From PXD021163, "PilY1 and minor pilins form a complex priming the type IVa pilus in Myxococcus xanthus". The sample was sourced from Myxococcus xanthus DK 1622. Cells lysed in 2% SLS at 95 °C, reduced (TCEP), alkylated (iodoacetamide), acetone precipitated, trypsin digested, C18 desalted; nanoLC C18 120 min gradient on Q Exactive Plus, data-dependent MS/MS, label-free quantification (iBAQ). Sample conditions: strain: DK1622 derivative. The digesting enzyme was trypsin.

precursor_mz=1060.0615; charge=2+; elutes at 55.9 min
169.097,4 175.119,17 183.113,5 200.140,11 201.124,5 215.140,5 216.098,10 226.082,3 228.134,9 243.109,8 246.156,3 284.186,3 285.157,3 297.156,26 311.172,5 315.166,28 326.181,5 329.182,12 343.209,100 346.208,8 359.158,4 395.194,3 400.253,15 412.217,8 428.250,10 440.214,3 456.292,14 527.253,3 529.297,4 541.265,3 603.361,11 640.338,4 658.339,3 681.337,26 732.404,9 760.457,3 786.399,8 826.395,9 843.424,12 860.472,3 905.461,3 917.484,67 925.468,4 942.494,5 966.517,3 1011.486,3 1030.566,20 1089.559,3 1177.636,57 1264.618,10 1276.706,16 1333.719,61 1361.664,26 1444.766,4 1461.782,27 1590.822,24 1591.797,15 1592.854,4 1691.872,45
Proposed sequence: VTNITEQGVFIGQEFIPAR (prob. 99%)
Chemical formula: C96H151N25O29
Monoisotopic mass: 2118.1110 Da
Share of listed intensity explained: 83%
Backbone bonds with an ion: 16 of 18
Protein: NADH:ubiquinone reductase (non-electrogenic) (MXAN_1442, Q1DCC4)
Species: Myxococcus xanthus
Assignments:
169.097,4 [internal PA] 175.119,17 [y1] 183.113,5 [b2-H2O] 200.140,11 [internal NI-CO] 201.124,5 [b2] 215.140,5 [internal IT] 216.098,10 [internal TN] 226.082,3 [?] 228.134,9 [internal NI] 243.109,8 [?] 246.156,3 [y2] 284.186,3 [?] 285.157,3 [internal QGV] 297.156,26 [b3-H2O] 311.172,5 [internal TNI-H2O] 315.166,28 [b3] 326.181,5 [y3-NH3] 329.182,12 [internal TNI] 343.209,100 [y3] 346.208,8 [?] 359.158,4 [internal TEQ] 395.194,3 [?] 400.253,15 [a4] 412.217,8 [?] 428.250,10 [b4] 440.214,3 [?] 456.292,14 [y4] 527.253,3 [?] 529.297,4 [b5] 541.265,3 [?] 603.361,11 [y5] 640.338,4 [?] 658.339,3 [b6] 681.337,26 [?] 732.404,9 [y6] 760.457,3 [?] 786.399,8 [b7] 826.395,9 [b8-NH3] 843.424,12 [b8] 860.472,3 [?] 905.461,3 [?] 917.484,67 [y8] 925.468,4 [b9-NH3] 942.494,5 [b9] 966.517,3 [?] 1011.486,3 [?] 1030.566,20 [y9] 1089.559,3 [b10] 1177.636,57 [y10] 1264.618,10 [?] 1276.706,16 [y11] 1333.719,61 [y12] 1361.664,26 [?] 1444.766,4 [y13-NH3] 1461.782,27 [y13] 1590.822,24 [y14] 1591.797,15 [?] 1592.854,4 [?] 1691.872,45 [y15]